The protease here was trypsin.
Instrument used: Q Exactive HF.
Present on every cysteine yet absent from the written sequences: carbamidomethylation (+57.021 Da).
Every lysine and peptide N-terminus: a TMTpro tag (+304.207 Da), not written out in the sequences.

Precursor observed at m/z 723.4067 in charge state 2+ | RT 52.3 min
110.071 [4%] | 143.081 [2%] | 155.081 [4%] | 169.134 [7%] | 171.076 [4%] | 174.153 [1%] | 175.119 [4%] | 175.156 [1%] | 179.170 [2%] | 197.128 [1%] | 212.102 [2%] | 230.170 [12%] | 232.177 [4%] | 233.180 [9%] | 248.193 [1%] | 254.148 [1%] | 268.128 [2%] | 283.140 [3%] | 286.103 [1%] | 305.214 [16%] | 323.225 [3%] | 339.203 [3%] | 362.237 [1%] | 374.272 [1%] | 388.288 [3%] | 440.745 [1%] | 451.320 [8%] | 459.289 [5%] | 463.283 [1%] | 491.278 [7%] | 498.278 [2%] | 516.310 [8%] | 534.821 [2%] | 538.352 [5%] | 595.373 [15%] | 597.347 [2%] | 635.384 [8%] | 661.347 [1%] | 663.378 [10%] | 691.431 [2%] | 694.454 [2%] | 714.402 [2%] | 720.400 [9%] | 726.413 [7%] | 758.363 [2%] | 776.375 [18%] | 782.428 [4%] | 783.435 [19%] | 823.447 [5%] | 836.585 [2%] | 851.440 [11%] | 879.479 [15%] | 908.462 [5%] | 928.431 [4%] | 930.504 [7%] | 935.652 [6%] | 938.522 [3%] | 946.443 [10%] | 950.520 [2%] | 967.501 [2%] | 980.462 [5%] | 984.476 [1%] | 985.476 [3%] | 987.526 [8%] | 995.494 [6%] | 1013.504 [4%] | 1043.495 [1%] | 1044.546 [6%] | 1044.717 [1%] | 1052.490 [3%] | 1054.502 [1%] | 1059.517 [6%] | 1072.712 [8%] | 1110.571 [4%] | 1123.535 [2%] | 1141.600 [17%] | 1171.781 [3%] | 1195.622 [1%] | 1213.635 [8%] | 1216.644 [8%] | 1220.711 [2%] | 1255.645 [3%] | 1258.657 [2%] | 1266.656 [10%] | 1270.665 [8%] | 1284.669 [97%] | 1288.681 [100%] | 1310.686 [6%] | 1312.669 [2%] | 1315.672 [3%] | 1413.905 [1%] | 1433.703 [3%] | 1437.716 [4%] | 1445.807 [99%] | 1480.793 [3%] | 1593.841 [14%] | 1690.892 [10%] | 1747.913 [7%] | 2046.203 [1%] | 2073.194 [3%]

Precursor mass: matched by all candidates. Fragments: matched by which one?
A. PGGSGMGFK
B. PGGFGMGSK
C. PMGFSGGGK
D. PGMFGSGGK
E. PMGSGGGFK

B, sequence PGGFGMGSK.

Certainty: 99%
Peak labels:
305.21  intact tag
374.27  a1
451.32  y1
459.29  b2
516.31  b3
538.35  y2
595.37  y3
635.38  a4
663.38  b4
714.40  precursor-H2O^2
720.40  b5
726.41  y4
783.44  y5
823.45  a6
851.44  b6
908.46  b7
930.50  y6
967.50  a8
987.53  y7
995.49  b8
1044.55  y8
1445.81  precursor